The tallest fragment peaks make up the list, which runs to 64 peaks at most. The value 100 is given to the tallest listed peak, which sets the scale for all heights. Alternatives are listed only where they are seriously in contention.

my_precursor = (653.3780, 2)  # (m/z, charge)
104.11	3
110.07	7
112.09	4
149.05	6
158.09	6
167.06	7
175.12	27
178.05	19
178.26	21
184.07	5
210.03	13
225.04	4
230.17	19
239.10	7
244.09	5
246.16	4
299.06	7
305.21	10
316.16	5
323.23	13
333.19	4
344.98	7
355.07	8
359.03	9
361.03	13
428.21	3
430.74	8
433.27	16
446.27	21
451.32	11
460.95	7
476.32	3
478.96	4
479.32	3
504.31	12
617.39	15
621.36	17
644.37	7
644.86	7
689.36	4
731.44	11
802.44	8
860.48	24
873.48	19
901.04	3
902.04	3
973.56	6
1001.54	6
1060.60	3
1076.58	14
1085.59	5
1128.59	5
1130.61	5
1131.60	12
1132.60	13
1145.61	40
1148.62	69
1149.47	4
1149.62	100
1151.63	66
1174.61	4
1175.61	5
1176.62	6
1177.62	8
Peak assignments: 175.12 = y1 +R, 246.16 = y2 +A, 333.19 = y3 +S, 446.27 = y4 +I, 689.36 = y6 +NE, 802.44 = y7 +L, 873.48 = y8 +A, 433.27 = b1 +(+304.21)-Q, 504.31 = b2 +A, 617.39 = b3 +L, 731.44 = b4 +N, 860.48 = b5 +E, 973.56 = b6 +I, 1060.60 = b7 +S, 158.09 = y1-NH3, 316.16 = y3-NH3, 476.32 = a2, 644.37 = precursor-H2O++, 644.86 = precursor-NH3++, 428.21 = internal ALNE, 112.09 = Imm-R-NH3, 305.21 = whole tag
Candidate: (+304.21)-QALNEISAR - very strong
Elemental formula: C49[13C]7H97N15[15N]2O18 | Precursor mass error: +3.2 ppm | Share of listed intensity explained: 27% | Bond coverage: 8 of 8 | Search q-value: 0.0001 | Measured neutral mass: 1304.741 Da | Residues whose order the peaks leave open: none

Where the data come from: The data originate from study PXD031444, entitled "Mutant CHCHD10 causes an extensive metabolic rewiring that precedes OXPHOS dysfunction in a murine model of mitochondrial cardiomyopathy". The sample was prepared from Mus musculus. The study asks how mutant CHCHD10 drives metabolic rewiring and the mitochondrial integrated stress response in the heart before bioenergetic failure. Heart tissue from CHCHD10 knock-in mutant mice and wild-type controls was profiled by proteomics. Conditions of this sample: material: heart. The proteins underwent trypsin digestion. Fragmentation was carried out by HCD, with Orbitrap Fusion Lumos as the instrument.